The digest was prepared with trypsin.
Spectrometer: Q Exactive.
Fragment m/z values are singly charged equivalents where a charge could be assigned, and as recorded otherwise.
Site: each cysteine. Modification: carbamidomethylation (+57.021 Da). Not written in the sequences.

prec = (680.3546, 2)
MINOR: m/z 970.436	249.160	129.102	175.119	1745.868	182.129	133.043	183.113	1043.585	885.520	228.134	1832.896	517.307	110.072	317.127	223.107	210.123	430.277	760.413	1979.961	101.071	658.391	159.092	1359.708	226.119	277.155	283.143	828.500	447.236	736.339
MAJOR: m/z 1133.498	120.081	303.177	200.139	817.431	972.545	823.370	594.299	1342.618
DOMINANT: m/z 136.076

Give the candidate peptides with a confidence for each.
#1 GVCASGGIIDGVVR 99%

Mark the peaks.
175.119 (y1), 430.277 (y4), 658.391 (y6), 828.500 (y8), 885.520 (y9), 972.545 (y10), 1043.585 (y11), 317.127 (b3), 129.102 (a2), 1359.708 (precursor), 133.043 (Imm-C(cam))

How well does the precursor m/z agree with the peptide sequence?
Expected m/z 680.3561; deviation -2.2 ppm.